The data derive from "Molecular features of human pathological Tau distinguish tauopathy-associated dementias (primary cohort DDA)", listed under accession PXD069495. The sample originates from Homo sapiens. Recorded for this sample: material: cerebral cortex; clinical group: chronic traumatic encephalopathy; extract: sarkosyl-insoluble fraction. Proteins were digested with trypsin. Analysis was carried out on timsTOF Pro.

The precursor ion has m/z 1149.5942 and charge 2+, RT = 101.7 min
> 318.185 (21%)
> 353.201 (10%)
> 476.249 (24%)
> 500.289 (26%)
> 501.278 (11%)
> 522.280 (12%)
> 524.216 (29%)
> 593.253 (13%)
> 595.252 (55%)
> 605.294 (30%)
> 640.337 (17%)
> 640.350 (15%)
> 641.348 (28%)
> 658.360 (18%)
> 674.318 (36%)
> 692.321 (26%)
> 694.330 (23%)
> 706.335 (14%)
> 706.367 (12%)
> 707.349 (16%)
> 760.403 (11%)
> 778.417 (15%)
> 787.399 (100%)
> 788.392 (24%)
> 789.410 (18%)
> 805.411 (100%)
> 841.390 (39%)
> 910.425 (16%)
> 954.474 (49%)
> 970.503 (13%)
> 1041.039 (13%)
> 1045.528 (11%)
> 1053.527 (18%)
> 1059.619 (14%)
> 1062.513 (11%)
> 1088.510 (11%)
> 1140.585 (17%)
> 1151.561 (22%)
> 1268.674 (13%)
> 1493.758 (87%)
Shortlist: {"FAVSAESLPETLVIFVADM[Oxidation]SR": "99%"}
PTMs: oxidation on M19
Molecular formula: C103H164N24O33S
Calculated monoisotopic mass: 2297.1613 Da
Error: +5.4 ppm
Protein match: Cytoplasmic dynein 1 light intermediate chain 2 (DYNC1LI2, O43237)
Protein positions: 121-141
Species: Homo sapiens
Assignments:
m/z 318.185: b3
m/z 476.249: b5
m/z 524.216: y4
m/z 595.252: y5
m/z 605.294: b6
m/z 674.318: b7-H2O
m/z 692.321: b7
m/z 694.330: y6
m/z 787.399: b8-H2O
m/z 805.411: b8
m/z 841.390: y7
m/z 954.474: y8
m/z 1053.527: y9
m/z 1140.585: parent-H2O++
m/z 1493.758: y13